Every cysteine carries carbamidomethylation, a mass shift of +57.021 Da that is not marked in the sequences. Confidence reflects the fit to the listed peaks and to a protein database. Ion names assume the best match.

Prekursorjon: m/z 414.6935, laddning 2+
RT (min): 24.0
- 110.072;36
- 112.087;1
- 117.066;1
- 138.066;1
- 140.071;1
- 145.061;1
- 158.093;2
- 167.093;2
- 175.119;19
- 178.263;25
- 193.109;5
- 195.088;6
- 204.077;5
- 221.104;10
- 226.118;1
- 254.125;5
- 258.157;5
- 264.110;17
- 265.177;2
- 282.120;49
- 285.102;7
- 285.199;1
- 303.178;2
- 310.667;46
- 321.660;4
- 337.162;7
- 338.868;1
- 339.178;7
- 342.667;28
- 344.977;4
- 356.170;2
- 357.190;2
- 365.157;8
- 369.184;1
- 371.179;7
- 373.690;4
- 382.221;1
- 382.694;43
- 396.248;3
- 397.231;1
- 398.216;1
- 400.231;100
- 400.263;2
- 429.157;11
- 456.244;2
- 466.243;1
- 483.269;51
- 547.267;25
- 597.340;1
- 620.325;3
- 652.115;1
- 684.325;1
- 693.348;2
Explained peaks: 175.119 (y1) | 303.178 (y3) | 400.231 (y4) | 547.267 (y5) | 684.325 (y6) | 342.667 (y6++) | 371.179 (y7++) | 145.061 (b2) | 282.120 (b3) | 429.157 (b4) | 158.093 (y1-NH3) | 382.221 (y4-H2O) | 483.269 (y5-CH4SO) | 620.325 (y6-CH4SO) | 310.667 (y6-CH4SO++) | 339.178 (y7-CH4SO++) | 264.110 (b3-H2O) | 365.157 (b4-CH4SO) | 117.066 (a2) | 254.125 (a3) | 382.694 (prec-CH4SO++) | 167.093 (GH-CO internal) | 195.088 (GH internal) | 226.118 (PGA internal) | 285.102 (HM[Oxidation] internal) | 110.072 (imm(H)) | 112.087 (imm(R-NH3))
ID: SGHM[Oxidation]PGAR, probability 0.99
Mods: oxidation on M4; Elemental formula: C32H53N13O11S; Precursor mass error: +2.0 ppm; Bond coverage: 6 of 7; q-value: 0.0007; Protein match: 3-mercaptopyruvate sulfurtransferase (sseA, Q2K9B8); Protein positions: 195-202; Organism: Rhizobium etli; Neutral mass: 827.372 Da; Order not fixed by the main ion series: G6-A7

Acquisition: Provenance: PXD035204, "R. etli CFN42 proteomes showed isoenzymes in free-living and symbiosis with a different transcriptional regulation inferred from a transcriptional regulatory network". Species of origin: Rhizobium etli CFN 42. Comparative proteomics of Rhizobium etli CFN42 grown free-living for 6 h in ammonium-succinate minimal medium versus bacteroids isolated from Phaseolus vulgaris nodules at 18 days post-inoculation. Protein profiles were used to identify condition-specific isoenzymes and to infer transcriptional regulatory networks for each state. Recorded for this sample: strain: CFN42; material: free-living cells; setting: free-living culture; time: 6 h growth; medium: minimal medium with ammonium chloride and succinate. Digestion of the proteins employed trypsin. Acquisition details: instrument LTQ, fragmentation HCD.